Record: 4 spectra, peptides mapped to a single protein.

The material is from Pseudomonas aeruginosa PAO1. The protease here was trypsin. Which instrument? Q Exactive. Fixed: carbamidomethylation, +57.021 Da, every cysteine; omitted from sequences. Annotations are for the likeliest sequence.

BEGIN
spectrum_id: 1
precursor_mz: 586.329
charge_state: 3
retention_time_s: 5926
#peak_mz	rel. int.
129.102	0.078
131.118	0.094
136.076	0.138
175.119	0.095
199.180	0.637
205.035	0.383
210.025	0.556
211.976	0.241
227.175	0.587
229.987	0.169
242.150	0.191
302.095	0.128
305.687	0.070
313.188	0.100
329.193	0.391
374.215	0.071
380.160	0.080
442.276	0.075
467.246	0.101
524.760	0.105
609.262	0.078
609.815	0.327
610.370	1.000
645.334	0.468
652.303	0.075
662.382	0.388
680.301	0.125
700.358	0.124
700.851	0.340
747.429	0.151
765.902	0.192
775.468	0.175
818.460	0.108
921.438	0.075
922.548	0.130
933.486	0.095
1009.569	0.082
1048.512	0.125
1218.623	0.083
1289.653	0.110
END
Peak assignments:
175.12: y1
329.19: y3
442.28: y4
610.37: y6
305.69: y6++
747.43: y7
374.22: y7++
818.46: y8
933.49: y9
467.25: y9++
1048.51: y10
524.76: y10++
1218.62: y12
609.82: y12++
1289.65: y13
645.33: y13++
765.90: y15++
227.18: b2
700.36: y14-H2O++
700.85: y14-NH3++
199.18: a2
242.15: LQ internal
302.10: DDA internal
313.19: LQA internal
Best candidate: LLLQAGLDDAHPALPGR
Match confidence: very high

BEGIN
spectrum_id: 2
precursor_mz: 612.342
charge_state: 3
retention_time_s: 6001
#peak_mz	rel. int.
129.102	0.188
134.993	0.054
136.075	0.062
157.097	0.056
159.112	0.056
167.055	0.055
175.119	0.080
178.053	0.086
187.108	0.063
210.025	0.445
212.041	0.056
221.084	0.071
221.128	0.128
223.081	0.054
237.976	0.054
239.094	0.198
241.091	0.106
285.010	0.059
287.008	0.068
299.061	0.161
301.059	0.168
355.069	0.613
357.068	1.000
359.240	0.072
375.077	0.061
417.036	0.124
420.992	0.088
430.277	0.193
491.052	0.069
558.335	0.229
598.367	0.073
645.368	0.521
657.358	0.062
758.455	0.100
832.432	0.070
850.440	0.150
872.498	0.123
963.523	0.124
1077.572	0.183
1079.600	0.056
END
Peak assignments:
175.12: y1
359.24: y3
430.28: y4
558.34: y5
645.37: y6
758.46: y7
872.50: y8
157.10: b2
850.44: b9
963.52: b10
1077.57: b11
832.43: b9-H2O
129.10: a2
Best candidate: GVVVEHASALNLSQALAR
Match confidence: very high

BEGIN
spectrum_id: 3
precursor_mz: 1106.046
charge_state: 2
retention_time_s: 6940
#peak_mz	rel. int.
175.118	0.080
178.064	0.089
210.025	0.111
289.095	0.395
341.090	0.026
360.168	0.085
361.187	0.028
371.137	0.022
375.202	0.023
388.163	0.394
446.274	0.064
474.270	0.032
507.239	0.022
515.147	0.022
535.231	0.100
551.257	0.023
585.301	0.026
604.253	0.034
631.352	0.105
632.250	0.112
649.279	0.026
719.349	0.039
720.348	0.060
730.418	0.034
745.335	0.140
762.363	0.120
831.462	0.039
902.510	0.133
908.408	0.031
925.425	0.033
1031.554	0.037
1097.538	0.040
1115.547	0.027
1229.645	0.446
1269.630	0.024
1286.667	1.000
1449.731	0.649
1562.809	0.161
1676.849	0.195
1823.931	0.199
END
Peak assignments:
175.12: y1
446.27: y4
631.35: y6
730.42: y7
831.46: y8
902.51: y9
1031.55: y10
1229.65: y12
1286.67: y13
1449.73: y14
1562.81: y15
1676.85: y16
1823.93: y17
289.10: b2
388.16: b3
535.23: b4
649.28: b5
762.36: b6
925.43: b7
1115.55: y11-NH3
1269.63: y13-NH3
371.14: b3-NH3
632.25: b5-NH3
745.34: b6-NH3
908.41: b7-NH3
360.17: a3
507.24: a4
1097.54: precursor-NH3++
361.19: VFN internal
375.20: QVF internal
474.27: VFNL internal
Best candidate: CQVFNLYGPTEATVNASLAR
Match confidence: very high

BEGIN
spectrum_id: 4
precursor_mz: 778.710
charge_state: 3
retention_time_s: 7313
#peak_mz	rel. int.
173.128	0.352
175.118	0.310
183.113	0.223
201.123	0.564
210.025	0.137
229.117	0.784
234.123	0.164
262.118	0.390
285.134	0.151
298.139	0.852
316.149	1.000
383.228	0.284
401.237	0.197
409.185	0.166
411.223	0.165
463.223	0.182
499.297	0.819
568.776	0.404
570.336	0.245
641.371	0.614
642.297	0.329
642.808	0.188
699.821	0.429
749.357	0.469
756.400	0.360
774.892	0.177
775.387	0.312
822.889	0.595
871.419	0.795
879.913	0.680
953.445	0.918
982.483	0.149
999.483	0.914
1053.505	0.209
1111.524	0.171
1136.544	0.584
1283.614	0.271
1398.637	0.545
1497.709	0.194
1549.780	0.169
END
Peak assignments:
175.12: y1
499.30: y5
570.34: y6
641.37: y7
756.40: y8
871.42: y9
999.48: y10
1136.54: y11
568.78: y11++
1283.61: y12
1398.64: y13
699.82: y13++
1497.71: y14
749.36: y14++
822.89: y15++
879.91: y16++
953.45: y17++
1053.51: y19++
229.12: b2
316.15: b3
298.14: b3-H2O
411.22: b4-H2O
201.12: a2
234.12: FN-CO internal
262.12: FN internal
285.13: FH internal
409.19: FNF internal
Best candidate: LDSLFNFVDFHQDDAAPAGVR
Match confidence: very high

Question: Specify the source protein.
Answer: AMB antimetabolite synthetase AmbE (ambE, Q9I1H3).